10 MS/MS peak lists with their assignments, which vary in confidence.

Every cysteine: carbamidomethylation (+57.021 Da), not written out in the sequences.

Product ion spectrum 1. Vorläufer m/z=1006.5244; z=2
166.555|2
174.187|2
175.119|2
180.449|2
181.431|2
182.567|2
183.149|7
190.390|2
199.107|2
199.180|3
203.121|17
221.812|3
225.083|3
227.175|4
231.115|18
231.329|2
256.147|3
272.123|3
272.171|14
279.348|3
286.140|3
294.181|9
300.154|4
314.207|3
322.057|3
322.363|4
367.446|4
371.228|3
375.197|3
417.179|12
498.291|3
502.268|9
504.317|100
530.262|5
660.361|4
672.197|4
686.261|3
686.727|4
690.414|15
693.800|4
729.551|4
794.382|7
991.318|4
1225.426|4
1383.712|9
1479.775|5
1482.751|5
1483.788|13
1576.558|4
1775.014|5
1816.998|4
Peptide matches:
  MVADLVENSYSISVPIFK 90%
Elemental formula: C92H146N20O28S
Explained intensity: 56%
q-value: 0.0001
From protein: Vigilin (Hdlbp, Q8VDJ3)
Species: Mus musculus
Ions assigned:
- y2, 294.181
- y4, 504.317
- y6, 690.414
- y12, 1383.712
- b2, 231.115
- b4, 417.179
- b5, 530.262
- a2, 203.121
- a5, 502.268
- internal-VAD, 286.140
- internal-ADL, 300.154

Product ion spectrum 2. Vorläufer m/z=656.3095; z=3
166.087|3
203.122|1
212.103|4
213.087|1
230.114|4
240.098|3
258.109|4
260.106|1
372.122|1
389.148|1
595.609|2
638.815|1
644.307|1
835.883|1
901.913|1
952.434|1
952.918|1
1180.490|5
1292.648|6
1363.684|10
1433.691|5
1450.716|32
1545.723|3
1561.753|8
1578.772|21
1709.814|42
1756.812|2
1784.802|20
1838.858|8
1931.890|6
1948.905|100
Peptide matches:
  QEMEEKGSSMTDGTPLVK 60%
Ions assigned:
- y15, 1578.772
- y16, 1709.814
- y17, 1838.858
- b2, 258.109
- b3, 389.148
- y15-NH3, 1561.753
- b2-H2O, 240.098
- b3-NH3, 372.122
- a2, 230.114

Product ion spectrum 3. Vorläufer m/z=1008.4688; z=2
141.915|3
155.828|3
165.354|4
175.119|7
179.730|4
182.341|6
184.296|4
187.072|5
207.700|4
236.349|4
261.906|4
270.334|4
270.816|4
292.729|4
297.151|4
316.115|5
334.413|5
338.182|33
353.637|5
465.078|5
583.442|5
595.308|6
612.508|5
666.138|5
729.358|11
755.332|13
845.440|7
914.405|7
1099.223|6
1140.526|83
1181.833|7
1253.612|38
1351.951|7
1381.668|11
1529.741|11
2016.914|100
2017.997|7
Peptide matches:
  GEEATFQISGLQSNTDYR 90%
Elemental formula: C85H130N24O33
Explained intensity: 43%
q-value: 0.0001
From protein: Fibronectin type III domain-containing protein 3B (Fndc3b, Q6NWW9)
Species: Mus musculus
Ions assigned:
- y1, 175.119
- y2, 338.182
- y6, 755.332
- y10, 1140.526
- y11, 1253.612
- y12, 1381.668
- b2, 187.072
- b3, 316.115

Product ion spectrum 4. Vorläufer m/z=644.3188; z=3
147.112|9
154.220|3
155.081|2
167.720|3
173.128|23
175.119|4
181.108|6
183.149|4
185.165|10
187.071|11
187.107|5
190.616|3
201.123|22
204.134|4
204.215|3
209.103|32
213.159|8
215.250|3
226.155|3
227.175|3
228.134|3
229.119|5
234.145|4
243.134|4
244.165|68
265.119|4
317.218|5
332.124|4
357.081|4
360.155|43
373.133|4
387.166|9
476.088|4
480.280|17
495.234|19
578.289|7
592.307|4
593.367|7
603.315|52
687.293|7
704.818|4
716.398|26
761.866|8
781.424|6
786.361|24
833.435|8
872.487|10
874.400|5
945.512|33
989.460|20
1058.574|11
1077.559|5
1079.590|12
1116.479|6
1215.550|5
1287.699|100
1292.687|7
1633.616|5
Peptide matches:
  KAGEDGEVSGEGVLPFDPK 90%
Elemental formula: C84H131N21O31
Explained intensity: 35%
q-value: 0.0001
From protein: Activating signal cointegrator 1 complex subunit 3 (Ascc3, E9PZJ8)
Species: Mus musculus
Ions assigned:
- y1, 147.112
- y2, 244.165
- y5, 603.315
- y6, 716.398
- y8, 872.487
- b7, 687.293
- b8, 786.361
- b12, 1116.479
- b13, 1215.550
- y2-H2O, 226.155
- internal-PFD, 360.155
- internal-AGED, 373.133

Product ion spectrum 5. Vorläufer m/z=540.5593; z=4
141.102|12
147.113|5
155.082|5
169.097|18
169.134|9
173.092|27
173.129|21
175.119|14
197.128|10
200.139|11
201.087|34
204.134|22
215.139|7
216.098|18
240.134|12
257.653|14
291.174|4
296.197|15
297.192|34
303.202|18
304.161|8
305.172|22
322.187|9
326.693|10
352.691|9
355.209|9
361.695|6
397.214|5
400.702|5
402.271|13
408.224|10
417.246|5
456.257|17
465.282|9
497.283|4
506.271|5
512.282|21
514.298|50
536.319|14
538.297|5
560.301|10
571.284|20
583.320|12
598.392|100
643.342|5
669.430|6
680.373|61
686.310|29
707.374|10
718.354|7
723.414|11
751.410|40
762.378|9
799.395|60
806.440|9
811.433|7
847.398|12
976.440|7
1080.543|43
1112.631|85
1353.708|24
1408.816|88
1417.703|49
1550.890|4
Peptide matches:
  SQKPAPAAPAKPGTSTAPVVVGK 99%
Elemental formula: C96H163N27O29
Explained intensity: 55%
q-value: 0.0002
Ions assigned:
- y1, 147.113
- y2, 204.134
- y3, 303.202
- y4, 402.271
- y6, 598.392
- y7, 669.430
- y12, 1112.631
- y15, 1408.816
- y17, 1550.890
- b2, 216.098
- b5, 512.282
- b6^2, 305.172
- b7, 680.373
- b8, 751.410
- b14-NH3^2, 643.342
- a8, 723.414
- internal-PA-CO, 141.102
- internal-PG, 155.082
- internal-PA, 169.097
- internal-PV-CO, 169.134
- internal-TA, 173.092
- internal-PV, 197.128
- internal-AK, 200.139
- internal-APA, 240.134
- internal-PVV, 296.197
- internal-KPA, 297.192
- internal-PAPAA, 408.224
- internal-PAAPAK, 536.319

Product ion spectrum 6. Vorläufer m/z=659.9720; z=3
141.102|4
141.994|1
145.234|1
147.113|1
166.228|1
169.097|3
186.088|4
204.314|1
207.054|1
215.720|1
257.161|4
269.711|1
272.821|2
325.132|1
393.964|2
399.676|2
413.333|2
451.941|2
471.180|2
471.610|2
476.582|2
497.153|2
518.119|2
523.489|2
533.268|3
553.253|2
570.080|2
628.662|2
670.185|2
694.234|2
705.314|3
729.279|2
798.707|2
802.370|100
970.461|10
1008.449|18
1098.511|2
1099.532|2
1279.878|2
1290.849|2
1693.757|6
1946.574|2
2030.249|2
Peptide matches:
  GAGVNSEHQGAPAPGDSNQGK 90%
Elemental formula: C79H124N28O32
Explained intensity: 75%
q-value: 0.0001
From protein: Serum response factor-binding protein 1 (Srfbp1, Q9CZ91)
Species: Mus musculus
Ions assigned:
- y1, 147.113
- y5, 533.268
- y7, 705.314
- y8, 802.370
- y10, 970.461
- y12, 1098.511
- y17, 1693.757
- b3, 186.088
- b11, 1008.449
- b12^2, 553.253
- internal-AP-CO, 141.102
- internal-AP, 169.097

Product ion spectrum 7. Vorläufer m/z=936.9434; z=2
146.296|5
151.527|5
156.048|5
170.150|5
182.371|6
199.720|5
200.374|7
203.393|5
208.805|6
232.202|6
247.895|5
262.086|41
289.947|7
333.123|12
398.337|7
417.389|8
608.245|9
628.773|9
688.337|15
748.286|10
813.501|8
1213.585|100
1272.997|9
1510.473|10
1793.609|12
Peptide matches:
  NM(+15.99)AVLDPPDADHLYSAK 60%
Ions assigned:
- y11, 1213.585
- b2, 262.086
- b3, 333.123

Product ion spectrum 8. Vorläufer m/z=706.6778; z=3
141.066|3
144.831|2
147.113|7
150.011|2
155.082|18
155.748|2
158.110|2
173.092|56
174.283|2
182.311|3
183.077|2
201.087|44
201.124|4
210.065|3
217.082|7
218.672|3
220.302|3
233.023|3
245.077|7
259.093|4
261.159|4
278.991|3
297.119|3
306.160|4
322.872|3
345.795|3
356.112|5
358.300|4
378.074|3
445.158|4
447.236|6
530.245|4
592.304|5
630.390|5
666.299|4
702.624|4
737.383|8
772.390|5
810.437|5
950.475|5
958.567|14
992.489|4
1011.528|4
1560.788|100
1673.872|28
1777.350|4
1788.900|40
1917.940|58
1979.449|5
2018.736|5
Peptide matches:
  AEEDLSEEEQSQLNQLKK 90%
Elemental formula: C87H144N24O37
Explained intensity: 75%
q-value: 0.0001
From protein: Nitric oxide-associated protein 1 (Noa1, Q9JJG9)
Species: Mus musculus
Ions assigned:
- y1, 147.113
- y5, 630.390
- y8, 958.567
- y12^2, 737.383
- y13, 1560.788
- y14, 1673.872
- y15, 1788.900
- y16, 1917.940
- b2, 201.087
- b4, 445.158
- y13-NH3^2, 772.390
- y16-H2O^2, 950.475
- b2-H2O, 183.077
- a2, 173.092
- internal-LS, 201.124
- internal-SE, 217.082
- internal-ED, 245.077
- internal-EE, 259.093

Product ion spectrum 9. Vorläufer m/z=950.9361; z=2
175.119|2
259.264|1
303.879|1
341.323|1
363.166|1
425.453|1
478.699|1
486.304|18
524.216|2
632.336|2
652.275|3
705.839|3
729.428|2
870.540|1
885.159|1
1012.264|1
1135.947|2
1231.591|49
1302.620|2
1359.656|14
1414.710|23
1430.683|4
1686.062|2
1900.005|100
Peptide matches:
  GSYYAGAPSGQTELSQER 90%
Elemental formula: C80H121N23O31
Explained intensity: 33%
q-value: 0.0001
From protein: Transcription factor Gibbin (Ahdc1, Q6PAL7)
Species: Mus musculus
Ions assigned:
- y1, 175.119
- y5, 632.336
- y11, 1231.591
- y12, 1302.620
- y13, 1359.656
- y14, 1430.683
- b5-H2O, 524.216
- b7-H2O, 652.275
- internal-YAGA, 363.166

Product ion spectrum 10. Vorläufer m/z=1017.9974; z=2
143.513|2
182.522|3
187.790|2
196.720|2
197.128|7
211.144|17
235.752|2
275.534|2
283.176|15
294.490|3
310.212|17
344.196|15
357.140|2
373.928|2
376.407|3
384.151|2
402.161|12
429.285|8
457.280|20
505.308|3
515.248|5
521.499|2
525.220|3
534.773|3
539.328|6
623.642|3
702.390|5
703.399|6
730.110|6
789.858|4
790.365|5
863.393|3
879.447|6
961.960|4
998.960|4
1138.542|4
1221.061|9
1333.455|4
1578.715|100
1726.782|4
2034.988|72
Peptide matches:
  LPVFPTQDEEVMMLTER 90%
Elemental formula: C89H143N21O29S2
Explained intensity: 70%
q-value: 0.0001
From protein: Probable ATP-dependent RNA helicase DDX47 (Ddx47, Q9CWX9)
Species: Mus musculus
Ions assigned:
- y7, 879.447
- y13, 1578.715
- y13^2, 789.858
- y14^2, 863.393
- b2, 211.144
- b3, 310.212
- b4, 457.280
- b10-H2O, 1138.542
- a4, 429.285
- p, 2034.988
- internal-PV, 197.128
- internal-PVF, 344.196
- y13^2+i, 790.365

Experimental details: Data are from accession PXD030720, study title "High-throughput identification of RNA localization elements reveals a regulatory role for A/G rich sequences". Derived from Mus musculus. The digest was prepared with trypsin. These spectra were measured on Q Exactive HF. Charge deconvolution was applied to those fragments whose charge was readable.